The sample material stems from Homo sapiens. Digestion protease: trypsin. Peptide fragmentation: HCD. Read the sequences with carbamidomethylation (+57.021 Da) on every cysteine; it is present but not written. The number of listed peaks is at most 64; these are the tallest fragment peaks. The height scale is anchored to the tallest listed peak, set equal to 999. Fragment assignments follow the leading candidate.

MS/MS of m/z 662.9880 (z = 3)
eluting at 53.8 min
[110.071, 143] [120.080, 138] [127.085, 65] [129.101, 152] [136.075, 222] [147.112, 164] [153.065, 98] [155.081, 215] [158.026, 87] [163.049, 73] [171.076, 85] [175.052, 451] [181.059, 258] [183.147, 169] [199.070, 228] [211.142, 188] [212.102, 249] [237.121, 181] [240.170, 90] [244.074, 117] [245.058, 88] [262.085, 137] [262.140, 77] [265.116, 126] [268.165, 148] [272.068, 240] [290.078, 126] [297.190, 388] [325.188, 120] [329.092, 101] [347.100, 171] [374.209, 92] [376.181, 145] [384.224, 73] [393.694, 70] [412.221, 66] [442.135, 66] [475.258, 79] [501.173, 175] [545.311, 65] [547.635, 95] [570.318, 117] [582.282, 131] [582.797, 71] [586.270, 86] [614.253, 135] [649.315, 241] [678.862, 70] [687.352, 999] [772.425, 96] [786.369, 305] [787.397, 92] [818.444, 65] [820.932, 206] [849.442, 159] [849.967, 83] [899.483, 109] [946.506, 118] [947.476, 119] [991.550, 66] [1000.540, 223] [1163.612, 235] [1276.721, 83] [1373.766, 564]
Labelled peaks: y1 +K 147.112 | y2 +D 262.140 | y3 +N 376.181 | y6 +SSV 649.315 | y7 +H 786.369 | y10²⁺ +YTL 582.282 | y12²⁺ +PL 687.352 | y15²⁺ +PGL 820.932 | y16²⁺ +G 849.442 | b2 +(+42.01)-CS 290.078 | b3 +G 347.100 | b5 +PG 501.173 | b6 +L 614.253 | y1-H2O 129.101 | b2-H2O 272.068 | b3-H2O 329.092 | a1 175.052 | a2 262.085 | internal GP-CO 127.085 | internal GP 155.081 | internal LP-CO 183.147 | internal LP 211.142 | internal GPG 212.102 | internal YT-CO 237.121 | internal YT 265.116 | internal PGL 268.165 | internal PLY 374.209 | H immonium 110.071 | Y immonium 136.075
Rank 1: (+42.01)-CSGPGLPLYTLHSSVNDK (confidence 0.99)
Formula: C86H135N23O29S
Precursor mass error: -4.8 ppm
Protein: Dipeptidyl peptidase 4 (DPP4, P27487)
Order not shown by the fragments: C1-S2, P4-G5, P7-L8, Y9-L11, S13-V15